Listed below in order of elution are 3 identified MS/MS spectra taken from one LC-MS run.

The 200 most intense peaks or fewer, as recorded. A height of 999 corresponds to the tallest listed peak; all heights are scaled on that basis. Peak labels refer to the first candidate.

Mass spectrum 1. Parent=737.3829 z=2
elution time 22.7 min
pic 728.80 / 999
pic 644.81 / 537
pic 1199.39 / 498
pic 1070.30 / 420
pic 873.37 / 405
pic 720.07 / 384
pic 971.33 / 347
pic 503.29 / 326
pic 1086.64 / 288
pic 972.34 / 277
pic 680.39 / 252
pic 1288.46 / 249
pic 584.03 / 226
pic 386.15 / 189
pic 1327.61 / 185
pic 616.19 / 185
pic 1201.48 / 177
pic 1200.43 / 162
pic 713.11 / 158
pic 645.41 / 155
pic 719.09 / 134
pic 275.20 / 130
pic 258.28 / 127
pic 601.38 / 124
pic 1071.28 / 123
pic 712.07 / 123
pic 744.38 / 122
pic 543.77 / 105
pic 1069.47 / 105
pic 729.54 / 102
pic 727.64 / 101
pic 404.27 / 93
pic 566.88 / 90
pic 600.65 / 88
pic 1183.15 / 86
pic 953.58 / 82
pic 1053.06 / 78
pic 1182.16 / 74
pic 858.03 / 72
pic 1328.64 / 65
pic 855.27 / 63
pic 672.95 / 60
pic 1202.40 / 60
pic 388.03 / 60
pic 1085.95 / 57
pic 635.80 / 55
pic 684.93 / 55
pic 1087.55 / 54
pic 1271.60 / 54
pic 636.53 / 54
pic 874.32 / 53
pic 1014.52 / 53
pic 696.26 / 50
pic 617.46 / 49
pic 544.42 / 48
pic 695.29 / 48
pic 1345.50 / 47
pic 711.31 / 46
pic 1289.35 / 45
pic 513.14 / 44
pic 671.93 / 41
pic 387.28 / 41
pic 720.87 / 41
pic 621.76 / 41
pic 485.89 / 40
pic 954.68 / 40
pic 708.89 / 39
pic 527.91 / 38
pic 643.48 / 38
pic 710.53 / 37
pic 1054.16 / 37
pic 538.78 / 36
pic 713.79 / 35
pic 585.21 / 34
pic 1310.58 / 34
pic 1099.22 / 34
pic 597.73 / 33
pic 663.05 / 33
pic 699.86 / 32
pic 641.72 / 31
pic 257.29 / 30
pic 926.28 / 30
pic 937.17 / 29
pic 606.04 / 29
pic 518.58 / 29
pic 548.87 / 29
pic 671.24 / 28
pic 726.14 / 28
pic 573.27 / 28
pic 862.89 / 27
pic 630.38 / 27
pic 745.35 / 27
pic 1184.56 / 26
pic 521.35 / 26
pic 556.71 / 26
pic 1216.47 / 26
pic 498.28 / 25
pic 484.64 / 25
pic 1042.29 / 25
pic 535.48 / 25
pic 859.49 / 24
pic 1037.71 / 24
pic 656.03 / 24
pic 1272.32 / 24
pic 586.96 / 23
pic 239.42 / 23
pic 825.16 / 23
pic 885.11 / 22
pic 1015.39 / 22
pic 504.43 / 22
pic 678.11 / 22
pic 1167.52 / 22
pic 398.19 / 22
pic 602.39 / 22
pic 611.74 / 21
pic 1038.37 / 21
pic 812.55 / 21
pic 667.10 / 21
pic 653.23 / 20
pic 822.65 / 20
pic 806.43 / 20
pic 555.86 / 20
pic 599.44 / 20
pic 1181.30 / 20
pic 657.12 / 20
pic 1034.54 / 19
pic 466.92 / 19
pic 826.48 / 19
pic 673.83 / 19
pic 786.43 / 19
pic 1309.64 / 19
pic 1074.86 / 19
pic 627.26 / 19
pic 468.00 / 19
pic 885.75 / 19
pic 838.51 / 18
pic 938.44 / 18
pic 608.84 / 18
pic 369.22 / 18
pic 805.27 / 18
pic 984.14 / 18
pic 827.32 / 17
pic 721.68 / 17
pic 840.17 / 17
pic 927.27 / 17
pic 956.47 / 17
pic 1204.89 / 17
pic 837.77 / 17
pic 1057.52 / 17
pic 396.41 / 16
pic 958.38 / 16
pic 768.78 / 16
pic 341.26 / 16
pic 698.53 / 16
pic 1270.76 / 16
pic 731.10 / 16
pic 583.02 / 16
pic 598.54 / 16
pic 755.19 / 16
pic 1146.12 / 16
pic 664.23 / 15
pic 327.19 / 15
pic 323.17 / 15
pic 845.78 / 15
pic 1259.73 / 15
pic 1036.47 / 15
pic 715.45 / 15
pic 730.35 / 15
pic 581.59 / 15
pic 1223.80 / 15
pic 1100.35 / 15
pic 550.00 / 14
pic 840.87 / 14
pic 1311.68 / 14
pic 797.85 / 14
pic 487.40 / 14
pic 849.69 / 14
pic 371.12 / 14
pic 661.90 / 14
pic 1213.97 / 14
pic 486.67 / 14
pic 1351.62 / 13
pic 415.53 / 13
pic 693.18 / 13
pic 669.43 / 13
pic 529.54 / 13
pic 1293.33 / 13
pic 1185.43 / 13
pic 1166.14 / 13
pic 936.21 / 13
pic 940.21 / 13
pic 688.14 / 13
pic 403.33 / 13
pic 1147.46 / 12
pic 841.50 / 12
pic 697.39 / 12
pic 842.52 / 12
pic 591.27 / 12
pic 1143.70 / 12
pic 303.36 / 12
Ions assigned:
y2	275.20
y3	404.27
y4	503.29
y5	616.19
y6	744.38
y7	873.37
y9	1086.64
y9^2+	543.77
y10	1201.48
y10^2+	601.38
y11	1288.46
y11^2+	644.81
y12^2+	680.39
b4	388.03
b9	971.33
b10	1070.30
b11	1199.39
b12	1327.61
y3-18	386.15
y9-17	1069.47
b6-17	584.03
b7-18	712.07
b7-17	713.11
b12-17	1310.58
y3-18 isotope	387.28
y4 isotope	504.43
b6-17 isotope	585.21
y6 isotope	745.35
y7 isotope	874.32
b10 isotope	1071.28
y9 isotope	1087.55
b11 isotope	1200.43
y10 isotope	1202.40
y11 isotope	1289.35
b12-17 isotope	1311.68
b12 isotope	1328.64
What it could be:
1) NASDNVEKIVEQK 99%
Modifications: none | Monoisotopic mass: 1472.7471 Da | Protein match: Bifunctional protein GlmU (glmU, A0A2T5IPB8) | Precursor neutral mass: 1472.751 Da

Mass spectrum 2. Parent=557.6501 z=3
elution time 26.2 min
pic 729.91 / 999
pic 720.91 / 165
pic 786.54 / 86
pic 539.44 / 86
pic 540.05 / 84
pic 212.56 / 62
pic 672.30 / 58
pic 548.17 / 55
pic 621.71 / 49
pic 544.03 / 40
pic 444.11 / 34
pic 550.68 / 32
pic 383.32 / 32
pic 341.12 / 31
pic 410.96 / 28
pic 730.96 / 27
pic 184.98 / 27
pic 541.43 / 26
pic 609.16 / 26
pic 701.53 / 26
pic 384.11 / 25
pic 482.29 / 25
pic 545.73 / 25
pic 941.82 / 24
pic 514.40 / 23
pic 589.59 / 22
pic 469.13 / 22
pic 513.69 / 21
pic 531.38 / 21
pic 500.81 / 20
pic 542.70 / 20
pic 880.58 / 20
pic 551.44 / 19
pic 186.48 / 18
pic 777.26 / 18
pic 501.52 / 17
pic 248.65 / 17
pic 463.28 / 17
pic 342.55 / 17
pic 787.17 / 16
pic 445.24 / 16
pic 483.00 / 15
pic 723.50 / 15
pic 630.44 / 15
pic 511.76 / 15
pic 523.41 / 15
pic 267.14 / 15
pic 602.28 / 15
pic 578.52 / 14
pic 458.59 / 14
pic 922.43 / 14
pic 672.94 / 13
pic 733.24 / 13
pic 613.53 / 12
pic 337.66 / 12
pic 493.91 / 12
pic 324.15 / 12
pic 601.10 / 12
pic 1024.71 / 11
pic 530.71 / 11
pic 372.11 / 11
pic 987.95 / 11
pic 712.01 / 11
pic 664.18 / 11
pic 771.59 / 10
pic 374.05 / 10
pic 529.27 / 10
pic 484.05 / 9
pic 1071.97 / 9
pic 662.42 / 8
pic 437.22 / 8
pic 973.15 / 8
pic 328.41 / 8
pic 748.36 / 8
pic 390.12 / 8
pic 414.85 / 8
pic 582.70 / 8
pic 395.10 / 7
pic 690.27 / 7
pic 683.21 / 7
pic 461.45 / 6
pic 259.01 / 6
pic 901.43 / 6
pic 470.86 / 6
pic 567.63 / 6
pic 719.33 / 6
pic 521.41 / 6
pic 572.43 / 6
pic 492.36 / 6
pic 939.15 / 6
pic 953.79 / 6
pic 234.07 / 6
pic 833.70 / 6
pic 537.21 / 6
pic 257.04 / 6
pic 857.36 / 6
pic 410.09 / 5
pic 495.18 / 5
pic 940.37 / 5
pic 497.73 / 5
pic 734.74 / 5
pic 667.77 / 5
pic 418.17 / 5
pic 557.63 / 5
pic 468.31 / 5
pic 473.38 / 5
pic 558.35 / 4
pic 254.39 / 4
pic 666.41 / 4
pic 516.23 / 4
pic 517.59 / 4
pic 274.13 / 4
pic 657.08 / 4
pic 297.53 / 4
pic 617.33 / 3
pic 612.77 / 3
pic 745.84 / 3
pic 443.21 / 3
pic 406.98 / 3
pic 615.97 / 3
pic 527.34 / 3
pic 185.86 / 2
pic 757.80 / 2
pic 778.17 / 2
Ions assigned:
y6	701.53
y13^2+	672.30
y14^2+	729.91
y15^2+	786.54
y14-18^2+	720.91
What it could be:
1) VIDSTGGLNLTEVPKK 90%
Modifications: none | Monoisotopic mass: 1669.9251 Da | Protein match: Dihydrolipoyl dehydrogenase (C8U37_101220, A0A2T5IRC5) | Precursor neutral mass: 1669.928 Da

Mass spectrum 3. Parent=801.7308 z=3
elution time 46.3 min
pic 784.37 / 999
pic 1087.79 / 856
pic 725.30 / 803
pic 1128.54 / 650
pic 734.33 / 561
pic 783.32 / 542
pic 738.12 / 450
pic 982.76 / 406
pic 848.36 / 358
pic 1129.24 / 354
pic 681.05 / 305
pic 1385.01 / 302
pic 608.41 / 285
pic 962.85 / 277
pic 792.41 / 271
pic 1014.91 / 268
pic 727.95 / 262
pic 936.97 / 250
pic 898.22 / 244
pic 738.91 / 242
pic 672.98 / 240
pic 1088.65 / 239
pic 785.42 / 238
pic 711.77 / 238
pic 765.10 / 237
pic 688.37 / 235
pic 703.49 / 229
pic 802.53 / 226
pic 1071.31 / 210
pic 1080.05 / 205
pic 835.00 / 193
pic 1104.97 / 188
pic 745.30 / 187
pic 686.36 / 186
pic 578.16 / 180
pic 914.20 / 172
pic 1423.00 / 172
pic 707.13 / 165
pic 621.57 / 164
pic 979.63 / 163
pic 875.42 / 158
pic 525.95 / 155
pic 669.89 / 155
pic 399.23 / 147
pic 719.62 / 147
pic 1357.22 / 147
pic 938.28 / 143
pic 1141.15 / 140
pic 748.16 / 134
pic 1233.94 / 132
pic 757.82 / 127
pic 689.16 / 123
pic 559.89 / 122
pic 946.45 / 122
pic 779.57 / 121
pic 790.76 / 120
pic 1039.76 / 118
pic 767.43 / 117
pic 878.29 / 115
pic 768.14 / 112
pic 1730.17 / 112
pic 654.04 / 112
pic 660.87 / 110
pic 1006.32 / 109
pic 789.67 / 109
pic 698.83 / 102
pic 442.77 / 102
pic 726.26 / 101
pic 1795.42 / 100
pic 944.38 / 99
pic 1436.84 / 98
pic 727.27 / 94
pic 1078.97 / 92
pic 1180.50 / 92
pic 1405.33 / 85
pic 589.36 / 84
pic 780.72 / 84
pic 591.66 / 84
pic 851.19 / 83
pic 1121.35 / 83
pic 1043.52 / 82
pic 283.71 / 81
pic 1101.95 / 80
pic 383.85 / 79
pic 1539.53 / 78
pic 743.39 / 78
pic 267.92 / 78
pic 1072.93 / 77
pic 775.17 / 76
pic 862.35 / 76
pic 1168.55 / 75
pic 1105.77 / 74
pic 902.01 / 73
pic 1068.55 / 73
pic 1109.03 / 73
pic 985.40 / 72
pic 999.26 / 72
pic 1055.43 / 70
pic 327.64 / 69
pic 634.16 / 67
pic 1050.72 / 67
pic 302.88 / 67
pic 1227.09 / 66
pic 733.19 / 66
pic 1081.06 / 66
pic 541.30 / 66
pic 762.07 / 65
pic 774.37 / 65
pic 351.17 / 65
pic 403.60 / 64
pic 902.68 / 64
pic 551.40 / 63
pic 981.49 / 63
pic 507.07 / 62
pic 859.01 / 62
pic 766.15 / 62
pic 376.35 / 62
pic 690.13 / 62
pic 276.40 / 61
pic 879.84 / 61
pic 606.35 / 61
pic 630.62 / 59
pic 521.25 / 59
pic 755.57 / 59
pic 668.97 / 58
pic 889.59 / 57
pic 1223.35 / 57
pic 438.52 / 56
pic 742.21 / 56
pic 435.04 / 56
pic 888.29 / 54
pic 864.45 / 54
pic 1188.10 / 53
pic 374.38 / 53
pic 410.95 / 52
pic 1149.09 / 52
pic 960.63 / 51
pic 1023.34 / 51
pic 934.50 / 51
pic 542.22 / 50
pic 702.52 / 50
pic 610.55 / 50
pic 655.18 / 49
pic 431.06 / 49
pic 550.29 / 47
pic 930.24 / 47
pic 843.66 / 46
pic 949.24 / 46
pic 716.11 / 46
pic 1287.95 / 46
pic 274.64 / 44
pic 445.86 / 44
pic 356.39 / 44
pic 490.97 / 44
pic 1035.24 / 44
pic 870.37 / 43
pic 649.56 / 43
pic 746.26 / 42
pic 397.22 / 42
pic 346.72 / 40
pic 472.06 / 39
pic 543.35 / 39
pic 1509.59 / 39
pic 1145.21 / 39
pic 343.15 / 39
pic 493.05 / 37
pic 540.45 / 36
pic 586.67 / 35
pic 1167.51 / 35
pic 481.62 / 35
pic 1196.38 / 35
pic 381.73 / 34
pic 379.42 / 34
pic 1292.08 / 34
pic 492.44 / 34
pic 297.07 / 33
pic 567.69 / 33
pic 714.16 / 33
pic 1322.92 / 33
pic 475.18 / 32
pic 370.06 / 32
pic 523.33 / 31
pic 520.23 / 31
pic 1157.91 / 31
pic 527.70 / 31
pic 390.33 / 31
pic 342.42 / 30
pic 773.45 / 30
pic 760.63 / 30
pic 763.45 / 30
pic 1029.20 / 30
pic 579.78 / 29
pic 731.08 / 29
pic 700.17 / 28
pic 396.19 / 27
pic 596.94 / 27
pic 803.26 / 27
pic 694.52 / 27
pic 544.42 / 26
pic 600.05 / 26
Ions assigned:
y4	374.38
y6	608.41
y11	1180.50
y18^2+	982.76
y19^2+	1039.76
y20^2+	1087.79
b14^2+	792.41
b21^2+	1129.24
b14-18^2+	783.32
b13-18^2+ or y13-18^2+	703.49
What it could be:
1) DIPLPDLDTENAEC[Carbamidomethyl]IVYAAGVK 90%
Modifications: carbamidomethylation on C14 | Monoisotopic mass: 2402.1675 Da | Protein match: Phosphoribosylamine--glycine ligase (purD, A0A2T5IIJ8) | Precursor neutral mass: 2402.171 Da

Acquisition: The sample is from Trichococcus patagoniensis. Experimental condition: strain: DSM 18806T; material: cells; treatment: growth at 30 °C; extract: French press lysate, in-gel tryptic digest; fraction: gel slice b. The digest was prepared with trypsin. The measurements used LTQ Orbitrap as the mass spectrometer and CID for fragmentation. The fragment scans are low resolution (about ±0.5 m/z).